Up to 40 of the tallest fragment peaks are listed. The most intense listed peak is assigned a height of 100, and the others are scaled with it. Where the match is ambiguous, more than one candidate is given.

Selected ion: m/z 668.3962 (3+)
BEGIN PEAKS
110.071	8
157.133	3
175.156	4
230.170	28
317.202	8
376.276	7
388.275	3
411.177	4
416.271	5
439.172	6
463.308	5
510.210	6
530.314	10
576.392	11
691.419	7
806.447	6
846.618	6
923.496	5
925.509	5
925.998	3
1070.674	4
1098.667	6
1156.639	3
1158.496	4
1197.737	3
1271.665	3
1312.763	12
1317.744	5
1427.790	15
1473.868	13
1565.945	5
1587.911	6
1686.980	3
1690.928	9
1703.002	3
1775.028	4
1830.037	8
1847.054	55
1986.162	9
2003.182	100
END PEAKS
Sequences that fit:
1. (+229.16)-SVNPNK(+229.16)VDDLSK(+229.16) (high)
Modified residues: a TMT 6/10/11-plex tag on the N-terminus, a TMT 6/10/11-plex tag on K6 and a TMT 6/10/11-plex tag on K12 | Monoisotopic mass: 2002.1667 Da | Mass error: +0.0 ppm | Cleavages seen: 9 of 11 | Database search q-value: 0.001 | Protein: Gastrokine-1 (GKN1, Q9NS71) | Specificity: one end was not made by the enzyme | Residues whose order the peaks leave open: P4-K6
Interpreted peaks:
p+ 2003.182
intact tag 230.170
b9+ 1427.790
y9+ 1473.868
b8+ 1312.763
y3+ 576.392
b3+ 530.314
b1+ 317.202
y4+ 691.419
y1+ 376.276
y10+ 1587.911
b6+ 1098.667
y5+ 806.447
b2+ 416.271
y2+ 463.308
a6+ 1070.674
y11+ 1686.980
a2+ 388.275
b7+ 1197.737

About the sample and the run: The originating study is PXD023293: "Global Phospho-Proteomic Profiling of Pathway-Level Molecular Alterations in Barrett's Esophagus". The sample derives from Homo sapiens. Sample conditions: material: esophageal biopsy; multiplexed: Barrett's esophagus, paired adjacent normal and non-Barrett's control biopsies. Protein digestion was performed with trypsin. The instrument was Q Exactive HF-X. Charge deconvolution was applied to those fragments whose charge was readable.